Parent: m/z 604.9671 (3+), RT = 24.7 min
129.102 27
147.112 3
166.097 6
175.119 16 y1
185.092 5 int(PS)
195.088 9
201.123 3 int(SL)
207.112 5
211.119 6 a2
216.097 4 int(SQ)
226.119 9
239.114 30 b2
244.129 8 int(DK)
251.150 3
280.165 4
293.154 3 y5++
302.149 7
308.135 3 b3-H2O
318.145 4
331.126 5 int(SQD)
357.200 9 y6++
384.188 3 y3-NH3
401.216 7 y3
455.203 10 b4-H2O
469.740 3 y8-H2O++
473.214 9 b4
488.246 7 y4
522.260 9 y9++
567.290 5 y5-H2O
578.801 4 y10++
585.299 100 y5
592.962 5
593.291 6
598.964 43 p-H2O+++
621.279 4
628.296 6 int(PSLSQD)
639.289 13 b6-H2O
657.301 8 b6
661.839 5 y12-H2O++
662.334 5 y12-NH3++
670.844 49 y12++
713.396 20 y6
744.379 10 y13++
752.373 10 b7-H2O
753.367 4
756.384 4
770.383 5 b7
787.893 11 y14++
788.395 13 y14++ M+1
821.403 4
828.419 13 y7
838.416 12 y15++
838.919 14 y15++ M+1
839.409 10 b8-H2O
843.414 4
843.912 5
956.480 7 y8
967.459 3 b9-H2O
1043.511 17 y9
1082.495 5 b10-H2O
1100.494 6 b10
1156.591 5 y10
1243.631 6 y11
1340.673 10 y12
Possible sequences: {"HTSFPSLSQDKPSPER": 0.99}
Calculated mass: 1811.8802 Da
Intensity explained: 83%

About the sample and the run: The sample analysed here came from Mus musculus. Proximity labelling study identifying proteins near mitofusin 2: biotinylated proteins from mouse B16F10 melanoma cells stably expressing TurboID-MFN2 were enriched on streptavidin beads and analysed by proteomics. Recorded for this sample: strain: B16F10; material: cells; genotype: stable expression of TurboID-MFN2; extract: streptavidin pull-down of biotinylated proteins. Protease used: trypsin. Fragmentation: HCD; instrument: Q Exactive.